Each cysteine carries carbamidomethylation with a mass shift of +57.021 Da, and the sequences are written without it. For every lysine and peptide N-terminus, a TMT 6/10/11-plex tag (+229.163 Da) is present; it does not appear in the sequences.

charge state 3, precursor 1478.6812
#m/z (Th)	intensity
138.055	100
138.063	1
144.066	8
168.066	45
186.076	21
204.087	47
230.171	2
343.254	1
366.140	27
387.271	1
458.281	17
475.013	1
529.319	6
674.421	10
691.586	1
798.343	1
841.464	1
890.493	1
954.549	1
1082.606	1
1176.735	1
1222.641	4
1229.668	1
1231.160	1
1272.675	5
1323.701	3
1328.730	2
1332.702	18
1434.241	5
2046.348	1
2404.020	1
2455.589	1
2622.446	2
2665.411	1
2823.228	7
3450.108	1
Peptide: LDAPTNLQFVNETDSTVLVR with an N-glycan of about 1972 Da, composition not settled, taking the precursor as the M+1 isotope peak
Estimated probability: 90%
Precursor neutral mass: 4433.022 Da
Annotated peaks:
| m/z | ion |
|---|---|
| 138.055 | oxonium HexNAc fragment |
| 144.066 | oxonium HexNAc fragment |
| 168.066 | oxonium HexNAc-2H2O |
| 186.076 | oxonium HexNAc-H2O |
| 204.087 | oxonium HexNAc |
| 230.171 | tag ion |
| 343.254 | b1 |
| 366.140 | oxonium HexHexNAc |
| 387.271 | y3 |
| 458.281 | b2 |
| 529.319 | b3 |
| 674.421 | y6 |
| 841.464 | b6 |
| 890.493 | y8 |
| 954.549 | b7 |
| 1082.606 | b8 |
| 1229.668 | b9 |
| 1231.160 | Y0^2 |
| 1328.730 | b10 |
| 1332.702 | Y1^2 |
| 1434.241 | Y2^2 |

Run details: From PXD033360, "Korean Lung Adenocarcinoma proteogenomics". organism=Homo sapiens. Recorded for this sample: material: lung tissue; clinical group: never-smoker lung adenocarcinoma without EGFR or ALK alteration; extract: tryptic peptides, high-pH reversed-phase fraction, global proteome; fraction: 7. Digested with trypsin. Tandem mass spectra were obtained on Q Exactive by means of HCD fragmentation.